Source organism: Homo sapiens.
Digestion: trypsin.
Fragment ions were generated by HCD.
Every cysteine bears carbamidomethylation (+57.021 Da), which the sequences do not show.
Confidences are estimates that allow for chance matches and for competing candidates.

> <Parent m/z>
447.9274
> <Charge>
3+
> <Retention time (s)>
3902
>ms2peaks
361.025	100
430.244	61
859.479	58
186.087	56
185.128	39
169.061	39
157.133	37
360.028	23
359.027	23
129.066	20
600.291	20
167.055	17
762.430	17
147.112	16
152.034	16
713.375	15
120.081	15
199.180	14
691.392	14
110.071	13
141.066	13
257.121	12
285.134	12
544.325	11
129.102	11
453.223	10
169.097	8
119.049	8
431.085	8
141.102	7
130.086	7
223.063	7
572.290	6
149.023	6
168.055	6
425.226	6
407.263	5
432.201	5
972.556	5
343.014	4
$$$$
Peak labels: 147.11 [y1]; 407.26 [y3]; 544.33 [y4]; 691.39 [y5]; 762.43 [y6]; 859.48 [y7]; 430.24 [y7^2]; 972.56 [y8]; 186.09 [b2]; 257.12 [b3]; 129.10 [y1-H2O]; 130.09 [y1-NH3]; 169.06 [b2-NH3]; 141.10 [int(PA-CO)]; 157.13 [int(AI-CO)]; 169.10 [int(PA)]; 185.13 [int(AI)]; 285.13 [int(FH)]; 432.20 [int(FHF)]; 453.22 [int(PAFH)]; 600.29 [int(PAFHF)]; 713.38 [int(PAFHFL)]; 110.07 [imm H]; 120.08 [imm F]
Likeliest peptide: GQAIIPAFHFLK
Conf.: 99%
Alternative assignments: none
Elemental formula: C66H100N16O14
Calculated mass: 1340.7605 Da
Precursor error: -0.1 ppm
Residues whose order the peaks leave open: G1-Q2, F10-L11